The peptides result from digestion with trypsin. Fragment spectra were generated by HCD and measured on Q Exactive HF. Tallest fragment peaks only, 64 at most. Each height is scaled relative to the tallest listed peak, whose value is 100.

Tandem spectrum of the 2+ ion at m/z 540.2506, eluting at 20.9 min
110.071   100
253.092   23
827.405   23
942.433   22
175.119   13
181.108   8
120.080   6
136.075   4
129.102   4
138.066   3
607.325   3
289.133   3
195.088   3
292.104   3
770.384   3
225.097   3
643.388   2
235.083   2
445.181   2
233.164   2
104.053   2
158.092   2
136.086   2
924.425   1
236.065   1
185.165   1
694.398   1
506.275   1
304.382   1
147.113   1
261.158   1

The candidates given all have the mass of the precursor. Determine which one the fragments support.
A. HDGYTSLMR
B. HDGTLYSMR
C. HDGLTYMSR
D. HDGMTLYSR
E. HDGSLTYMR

Result: A, HDGYTSLMR. A count of matched b and y ions gives 7 for A, 5 for B, 5 for C, 5 for D and 5 for E.

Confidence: 99%
Annotated peaks:
* 175.12 = y1
* 506.28 = y4
* 607.33 = y5
* 770.38 = y6
* 827.41 = y7
* 942.43 = y8
* 253.09 = b2
* 158.09 = y1-NH3
* 289.13 = y2-NH3
* 924.43 = y8-H2O
* 235.08 = b2-H2O
* 292.10 = b3-H2O
* 225.10 = a2
* 104.05 = imm M
* 110.07 = imm H
* 136.08 = imm Y